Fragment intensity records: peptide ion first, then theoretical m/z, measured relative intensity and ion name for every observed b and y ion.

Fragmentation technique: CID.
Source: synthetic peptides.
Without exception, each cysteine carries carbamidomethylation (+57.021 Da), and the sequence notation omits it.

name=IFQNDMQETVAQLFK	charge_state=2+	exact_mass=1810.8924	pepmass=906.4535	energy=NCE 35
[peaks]
261.160(2.1) "b2"
294.181(17.9) "y2"
389.218(15.3) "b3"
407.265(50.6) "y3"
468.263(4.7) "y8++"
503.261(8.4) "b4"
532.293(4.9) "y9++"
535.324(48.6) "y4"
606.361(91.6) "y5"
618.288(18.2) "b5"
655.326(7.8) "y11++"
705.429(53.3) "y6"
712.348(25.0) "y12++"
749.329(26.7) "b6"
776.377(100.0) "y13++"
806.477(59.8) "y7"
849.911(23.8) "y14++"
935.520(45.2) "y8"
1006.430(36.6) "b8"
1063.578(68.9) "y9"
1107.478(23.6) "b9"
1194.619(31.6) "y10"
1206.546(35.5) "b10"
1277.583(34.4) "b11"
1309.646(33.8) "y11"
1405.642(34.3) "b12"
1423.689(41.7) "y12"
1518.726(45.1) "b13"
1551.747(15.8) "y13"
1665.794(21.4) "b14"
$$$$

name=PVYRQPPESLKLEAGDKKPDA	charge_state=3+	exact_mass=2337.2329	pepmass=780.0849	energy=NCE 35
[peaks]
302.135(14.1) "y3"
337.179(0.2) "y6++"
360.192(0.6) "b3"
365.690(0.3) "y7++"
371.206(1.0) "b6++"
401.209(0.9) "y8++"
430.230(6.6) "y4"
484.253(1.2) "b8++"
516.293(3.9) "b4"
522.272(4.3) "y10++"
527.769(3.2) "b9++"
558.325(17.0) "y5"
584.311(3.6) "b10++"
586.320(3.8) "y11++"
642.862(1.8) "y12++"
644.352(8.5) "b5"
648.359(11.0) "b11++"
673.352(4.2) "y6"
686.378(8.9) "y13++"
704.901(20.4) "b12++"
730.373(9.2) "y7"
741.404(2.5) "b6"
750.899(47.7) "y14++"
769.422(9.4) "b13++"
799.425(0.4) "y15++"
801.410(7.8) "y8"
804.941(11.2) "b14++"
833.452(2.9) "b15++"
847.952(1.6) "y16++"
890.965(49.7) "b16++"
930.453(10.7) "y9"
955.013(30.0) "b17++"
967.500(9.4) "b8"
990.031(1.8) "y18++"
1019.060(100.0) "b18++"
1043.537(10.9) "y10"
1054.532(3.6) "b9"
1067.586(0.5) "b19++"
1071.563(2.1) "y19++"
1121.097(0.4) "y20++"
1167.616(14.7) "b10"
1171.632(1.7) "y11"
1284.716(0.2) "y12"
1295.711(3.0) "b11"
1371.748(0.1) "y13"
1408.795(0.7) "b12"
1500.790(0.1) "y14"
1537.837(0.7) "b13"
1608.874(0.2) "b14"
1665.896(0.1) "b15"
1780.923(0.8) "b16"
$$$$

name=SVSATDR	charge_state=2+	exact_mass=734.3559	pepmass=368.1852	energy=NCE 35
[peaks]
175.119(0.6) "y1"
187.108(37.7) "b2"
274.140(3.5) "b3"
275.135(2.6) "y5++"
290.146(0.9) "y2"
324.669(0.5) "y6++"
345.177(1.3) "b4"
391.194(4.2) "y3"
446.225(0.4) "b5"
462.231(4.3) "y4"
549.263(100.0) "y5"
561.251(0.2) "b6"
648.331(0.1) "y6"
$$$$

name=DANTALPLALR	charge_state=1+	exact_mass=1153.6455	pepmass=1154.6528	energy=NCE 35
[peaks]
359.240(0.5) "y3"
402.162(0.3) "b4"
472.324(0.3) "y4"
473.199(0.8) "b5"
569.377(7.3) "y5"
586.283(1.4) "b6"
682.461(2.7) "y6"
683.336(0.5) "b7"
753.498(4.5) "y7"
796.420(0.4) "b8"
854.546(3.5) "y8"
867.457(1.1) "b9"
968.589(2.4) "y9"
980.541(0.6) "b10"
1039.626(100.0) "y10"
$$$$

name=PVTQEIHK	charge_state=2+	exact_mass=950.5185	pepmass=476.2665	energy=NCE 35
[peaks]
147.113(7.0) "y1"
197.128(15.4) "b2"
284.172(13.1) "y2"
298.176(10.1) "b3"
378.206(15.4) "y6++"
397.256(23.7) "y3"
403.214(18.7) "b7++"
426.235(20.6) "b4"
427.740(31.6) "y7++"
526.298(21.9) "y4"
555.277(13.4) "b5"
654.357(14.9) "y5"
668.361(13.4) "b6"
755.405(100.0) "y6"
805.420(24.3) "b7"
854.473(12.0) "y7"
$$$$

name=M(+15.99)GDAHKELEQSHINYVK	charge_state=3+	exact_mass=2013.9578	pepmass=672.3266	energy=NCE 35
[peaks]
205.064(7.4) "b2"
205.126(7.4) "y3++"
246.181(10.5) "y2"
264.597(0.4) "b5++"
320.091(11.8) "b3"
328.645(4.1) "b6++"
387.219(15.1) "y6++"
391.128(10.3) "b4"
393.166(5.7) "b7++"
409.245(8.4) "y3"
430.735(8.0) "y7++"
449.708(13.3) "b8++"
494.764(9.1) "y8++"
514.229(11.8) "b9++"
523.287(29.9) "y4"
528.187(16.6) "b5"
559.285(8.8) "y9++"
578.259(26.0) "b10++"
621.775(16.1) "b11++"
636.372(100.0) "y5"
656.282(18.2) "b6"
690.304(25.4) "b12++"
744.396(32.2) "y12++"
746.846(41.3) "b13++"
773.430(31.4) "y6"
785.325(12.8) "b7"
803.868(36.2) "b14++"
812.926(41.6) "y13++"
848.444(53.7) "y14++"
860.462(48.6) "y7"
885.399(78.3) "b15++"
898.409(8.0) "b8"
934.933(93.8) "b16++"
988.521(25.3) "y8"
1027.451(18.2) "b9"
1117.564(14.3) "y9"
1155.510(6.4) "b10"
1230.648(4.1) "y10"
1242.542(2.9) "b11"
1359.690(1.1) "y11"
$$$$

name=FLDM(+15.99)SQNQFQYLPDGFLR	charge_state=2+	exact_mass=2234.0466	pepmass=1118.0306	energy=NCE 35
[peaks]
376.187(0.4) "b3"
435.271(0.6) "y3"
492.293(16.5) "y4"
523.222(1.0) "b4"
607.320(1.3) "y5"
628.327(0.1) "y10++"
704.373(100.0) "y6"
738.313(1.8) "b6"
749.378(0.1) "y12++"
813.407(0.2) "y13++"
817.457(30.6) "y7"
852.356(1.3) "b7"
856.923(0.2) "y14++"
930.441(2.2) "y15++"
980.414(19.4) "b8"
980.520(19.4) "y8"
987.954(0.9) "y16++"
1108.579(6.9) "y9"
1127.483(0.8) "b9"
1255.541(12.7) "b10"
1255.647(12.7) "y10"
1383.706(5.1) "y11"
1418.604(11.5) "b11"
1497.749(7.2) "y12"
1531.689(37.0) "b12"
1625.807(1.2) "y13"
1628.741(0.3) "b13"
1712.839(1.8) "y14"
1743.768(1.8) "b14"
1800.790(0.6) "b15"
1859.875(0.1) "y15"
1947.858(0.7) "b16"
$$$$

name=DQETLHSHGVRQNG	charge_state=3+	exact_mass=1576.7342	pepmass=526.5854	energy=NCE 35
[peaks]
190.082(0.4) "y2"
244.093(20.4) "b2"
287.159(0.2) "y5++"
315.670(1.8) "y6++"
318.141(1.5) "y3"
362.667(0.5) "b6++"
373.135(9.0) "b3"
384.199(5.1) "y7++"
406.183(1.0) "b7++"
427.715(10.4) "y8++"
474.183(10.1) "b4"
474.242(10.1) "y4"
474.712(15.8) "b8++"
496.244(62.5) "y9++"
503.223(20.4) "b9++"
552.757(22.8) "b10++"
552.786(22.8) "y10++"
573.310(2.8) "y5"
587.267(5.8) "b5"
603.310(55.4) "y11++"
630.332(21.8) "y6"
667.832(100.0) "y12++"
694.837(6.5) "b12++"
724.326(4.2) "b6"
731.861(3.9) "y13++"
751.858(5.1) "b13++"
767.391(2.6) "y7"
811.358(0.3) "b7"
854.423(1.2) "y8"
948.417(0.3) "b8"
991.482(0.2) "y9"
$$$$

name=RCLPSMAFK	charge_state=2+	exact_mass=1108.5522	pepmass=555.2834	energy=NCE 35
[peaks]
264.142(0.3) "b4++"
294.181(28.9) "y2"
307.658(1.2) "b5++"
317.139(2.0) "b2"
340.675(1.5) "y6++"
365.218(11.9) "y3"
373.178(2.0) "b6++"
397.217(1.7) "y7++"
408.696(19.0) "b7++"
430.223(8.7) "b3"
477.233(3.5) "y8++"
482.231(5.4) "b8++"
496.259(7.2) "y4"
527.276(25.7) "b4"
583.291(4.9) "y5"
614.308(10.5) "b5"
680.344(13.9) "y6"
745.348(35.5) "b6"
793.428(2.9) "y7"
816.385(100.0) "b7"
953.458(6.2) "y8"
963.454(71.2) "b8"
$$$$

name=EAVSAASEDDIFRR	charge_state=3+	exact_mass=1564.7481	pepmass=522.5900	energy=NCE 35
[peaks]
166.114(0.2) "y2++"
175.119(1.5) "y1"
201.087(1.1) "b2"
239.648(0.2) "y3++"
296.190(6.3) "y4++"
331.220(0.1) "y2"
353.703(6.0) "y5++"
387.187(0.8) "b4"
411.217(6.0) "y6++"
458.225(1.0) "b5"
475.738(12.9) "y7++"
478.288(1.2) "y3"
519.254(0.3) "y8++"
529.262(1.1) "b6"
554.773(100.0) "y9++"
590.291(42.3) "y10++"
591.373(5.7) "y4"
616.294(0.3) "b7"
633.807(48.4) "y11++"
683.341(9.9) "y12++"
696.326(0.3) "b13++"
706.399(0.2) "y5"
718.860(1.2) "y13++"
745.336(0.1) "b8"
821.426(0.4) "y6"
860.363(0.1) "b9"
950.469(0.4) "y7"
1235.543(0.1) "b12"
$$$$

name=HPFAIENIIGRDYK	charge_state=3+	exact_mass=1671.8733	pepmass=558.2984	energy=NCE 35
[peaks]
213.105(0.7) "y3++"
227.116(1.6) "b4++"
235.119(14.1) "b2"
291.156(0.2) "y4++"
310.176(64.5) "y2"
319.666(0.9) "y5++"
348.179(1.4) "b6++"
376.208(2.4) "y6++"
382.187(0.6) "b3"
405.201(1.2) "b7++"
425.203(0.9) "y3"
432.751(1.5) "y7++"
453.224(2.8) "b4"
461.743(2.8) "b8++"
489.772(9.9) "y8++"
518.285(2.6) "b9++"
546.795(15.7) "b10++"
581.304(0.5) "y4"
610.835(1.4) "y10++"
638.326(9.2) "y5"
646.354(8.4) "y11++"
682.359(100.0) "b12++"
695.351(3.1) "b6"
719.888(30.9) "y12++"
751.410(11.6) "y6"
763.891(4.7) "b13++"
768.414(68.4) "y13++"
809.394(6.5) "b7"
864.494(1.1) "y7"
922.478(2.7) "b8"
978.537(0.4) "y8"
1035.562(0.2) "b9"
1092.584(0.1) "b10"
1107.579(0.3) "y9"
1291.700(0.1) "y11"
$$$$

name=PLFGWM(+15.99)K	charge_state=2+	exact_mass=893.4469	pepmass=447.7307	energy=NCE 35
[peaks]
147.113(0.7) "y1"
211.144(24.8) "b2"
294.148(1.3) "y2"
342.662(1.1) "y5++"
358.213(6.4) "b3"
399.204(1.1) "y6++"
415.234(1.0) "b4"
480.228(2.1) "y3"
537.249(15.6) "y4"
601.313(1.5) "b5"
684.317(100.0) "y5"
748.349(3.1) "b6"
797.401(11.5) "y6"
$$$$

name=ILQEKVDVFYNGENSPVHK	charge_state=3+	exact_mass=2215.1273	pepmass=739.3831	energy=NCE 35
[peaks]
227.175(7.8) "b2"
284.166(12.8) "y5++"
284.172(12.8) "y2"
341.188(2.9) "y6++"
355.234(10.1) "b3"
356.224(2.5) "b6++"
383.240(5.0) "y3"
434.220(17.8) "y8++"
463.271(3.4) "b8++"
480.293(26.0) "y4"
484.277(7.8) "b4"
491.241(28.5) "y9++"
536.805(9.4) "b9++"
567.325(32.5) "y5"
572.773(33.9) "y10++"
612.372(18.1) "b5"
618.337(18.2) "b10++"
646.307(29.0) "y11++"
675.359(30.0) "b11++"
681.368(55.7) "y6"
695.841(30.0) "y12++"
711.440(37.2) "b6"
768.391(4.0) "b13++"
802.889(20.4) "y14++"
810.410(17.1) "y7"
825.412(9.2) "b14++"
826.467(23.1) "b7"
867.432(100.0) "y8"
868.928(45.0) "b15++"
917.455(2.0) "b16++"
925.535(56.6) "b8"
931.458(43.1) "y16++"
981.475(57.6) "y9"
1035.518(43.8) "b18++"
1052.029(13.9) "y18++"
1072.604(54.1) "b9"
1144.538(15.6) "y10"
1235.667(20.2) "b10"
1291.607(2.7) "y11"
1349.710(6.9) "b11"
1390.675(1.3) "y12"
1406.731(1.9) "b12"
1505.702(0.9) "y13"
1535.774(2.0) "b13"
1604.770(0.4) "y14"
$$$$